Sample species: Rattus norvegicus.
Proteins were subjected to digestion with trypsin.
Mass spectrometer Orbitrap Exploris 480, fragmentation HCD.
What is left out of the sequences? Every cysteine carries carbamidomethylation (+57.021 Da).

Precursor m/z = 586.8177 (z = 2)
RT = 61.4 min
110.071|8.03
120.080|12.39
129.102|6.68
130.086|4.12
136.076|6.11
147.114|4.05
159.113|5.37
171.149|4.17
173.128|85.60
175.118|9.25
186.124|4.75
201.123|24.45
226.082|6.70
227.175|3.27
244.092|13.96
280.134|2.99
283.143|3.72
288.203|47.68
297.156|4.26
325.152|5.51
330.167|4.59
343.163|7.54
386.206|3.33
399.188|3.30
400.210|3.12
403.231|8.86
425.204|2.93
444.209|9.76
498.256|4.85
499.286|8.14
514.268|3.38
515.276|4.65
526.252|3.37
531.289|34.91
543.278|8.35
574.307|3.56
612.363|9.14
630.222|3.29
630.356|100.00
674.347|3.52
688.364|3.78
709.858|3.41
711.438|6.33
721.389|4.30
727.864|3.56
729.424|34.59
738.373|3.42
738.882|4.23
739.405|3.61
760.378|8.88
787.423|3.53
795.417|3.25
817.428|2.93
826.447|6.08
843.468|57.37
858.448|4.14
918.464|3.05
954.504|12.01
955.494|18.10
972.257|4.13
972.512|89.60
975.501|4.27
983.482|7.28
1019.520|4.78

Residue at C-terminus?
R (arginine).

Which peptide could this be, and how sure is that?
SIENVVQDLR
Conf.: firm, 99%
Next best: none

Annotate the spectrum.
173.128 (a2), 175.118 (y1), 201.123 (b2), 226.082 (int(EN-H2O)), 244.092 (int(EN)), 288.203 (y2), 325.152 (int(ENV-H2O)), 330.167 (b3), 343.163 (int(ENV)), 386.206 (y3-NH3), 403.231 (y3), 444.209 (b4), 514.268 (y4-NH3), 526.252 (b5-NH3), 531.289 (y4), 543.278 (b5), 630.356 (y5), 729.424 (y6), 826.447 (y7-NH3), 843.468 (y7), 954.504 (y8-H2O), 955.494 (y8-NH3), 972.512 (y8)